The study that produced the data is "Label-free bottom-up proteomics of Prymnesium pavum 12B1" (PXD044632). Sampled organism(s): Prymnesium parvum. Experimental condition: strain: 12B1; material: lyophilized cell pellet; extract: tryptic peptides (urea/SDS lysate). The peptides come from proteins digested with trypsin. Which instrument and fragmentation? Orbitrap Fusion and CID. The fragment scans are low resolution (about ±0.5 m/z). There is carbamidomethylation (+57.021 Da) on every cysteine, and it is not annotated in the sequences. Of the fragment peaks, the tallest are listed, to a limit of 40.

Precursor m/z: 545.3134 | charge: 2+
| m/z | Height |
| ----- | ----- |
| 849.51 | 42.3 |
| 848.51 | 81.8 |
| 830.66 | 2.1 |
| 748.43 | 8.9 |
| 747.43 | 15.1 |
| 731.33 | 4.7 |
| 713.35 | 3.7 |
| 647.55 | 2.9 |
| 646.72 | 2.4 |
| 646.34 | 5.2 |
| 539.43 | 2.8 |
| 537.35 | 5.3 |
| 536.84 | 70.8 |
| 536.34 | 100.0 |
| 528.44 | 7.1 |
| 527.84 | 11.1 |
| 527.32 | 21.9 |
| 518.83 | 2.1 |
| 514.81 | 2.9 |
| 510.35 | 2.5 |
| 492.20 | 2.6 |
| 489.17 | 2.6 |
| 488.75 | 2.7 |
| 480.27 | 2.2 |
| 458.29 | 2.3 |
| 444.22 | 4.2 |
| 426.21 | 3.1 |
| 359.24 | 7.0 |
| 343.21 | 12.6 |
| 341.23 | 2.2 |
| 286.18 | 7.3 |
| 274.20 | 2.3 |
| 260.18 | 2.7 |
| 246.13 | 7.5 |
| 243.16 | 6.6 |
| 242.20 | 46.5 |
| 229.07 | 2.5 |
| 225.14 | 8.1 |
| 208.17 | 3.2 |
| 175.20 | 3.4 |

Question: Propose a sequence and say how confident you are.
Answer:
* IQTTTSVLAR: confident

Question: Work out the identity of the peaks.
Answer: y1 175.20, b2-17 225.14, y2-17 229.07, b2 242.20, y2 246.13, y3-18 341.23, b3 343.21, y3 359.24, b4-18 426.21, b4 444.22, y4 458.29, y9(2+) 488.75, b5-18 or y5-18 527.32, parent-18(2+) 536.34, y6 646.34, b7-18 713.35, b7 731.33, y7 747.43, y7 13C 748.43, y8 848.51, y8 13C 849.51

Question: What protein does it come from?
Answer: Hydroxymethylglutaryl-CoA synthase (AB1Y20_005048, A0AB34J650), residues 391 to 400.